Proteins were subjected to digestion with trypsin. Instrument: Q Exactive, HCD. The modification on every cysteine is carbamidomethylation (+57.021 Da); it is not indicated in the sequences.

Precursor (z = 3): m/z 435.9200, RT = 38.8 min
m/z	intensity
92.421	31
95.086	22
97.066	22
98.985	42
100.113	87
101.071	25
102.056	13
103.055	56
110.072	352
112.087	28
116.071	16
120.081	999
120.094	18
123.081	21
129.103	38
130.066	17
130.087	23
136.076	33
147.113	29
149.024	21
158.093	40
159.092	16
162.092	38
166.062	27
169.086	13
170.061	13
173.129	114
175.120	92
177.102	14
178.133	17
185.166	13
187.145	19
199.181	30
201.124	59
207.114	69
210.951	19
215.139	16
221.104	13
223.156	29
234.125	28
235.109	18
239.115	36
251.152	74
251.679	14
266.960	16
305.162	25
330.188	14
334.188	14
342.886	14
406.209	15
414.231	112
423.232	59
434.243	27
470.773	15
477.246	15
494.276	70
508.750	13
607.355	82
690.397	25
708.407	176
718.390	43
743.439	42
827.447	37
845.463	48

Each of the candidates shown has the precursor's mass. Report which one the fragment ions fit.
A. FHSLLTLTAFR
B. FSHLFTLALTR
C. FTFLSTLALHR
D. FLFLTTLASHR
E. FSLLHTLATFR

It is E, FSLLHTLATFR.

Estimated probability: 99%
Fragment assignments:
m/z 110.072: immonium H
m/z 112.087: immonium R-NH3
m/z 120.081: immonium F
m/z 158.093: y1-NH3
m/z 173.129: internal-SL-CO
m/z 175.120: y1
m/z 187.145: internal-TL-CO
m/z 201.124: internal-SL
m/z 207.114: a2
m/z 215.139: internal-TL
m/z 221.104: internal-HT-H2O
m/z 223.156: internal-LH-CO
m/z 235.109: b2
m/z 239.115: internal-HT
m/z 251.152: internal-LH
m/z 305.162: y2-NH3
m/z 406.209: y3-NH3
m/z 414.231: y7-H2O++
m/z 423.232: y3
m/z 470.773: y8-H2O++
m/z 477.246: y4-NH3
m/z 494.276: y4
m/z 607.355: y5
m/z 690.397: y6-H2O
m/z 708.407: y6
m/z 827.447: y7-H2O
m/z 845.463: y7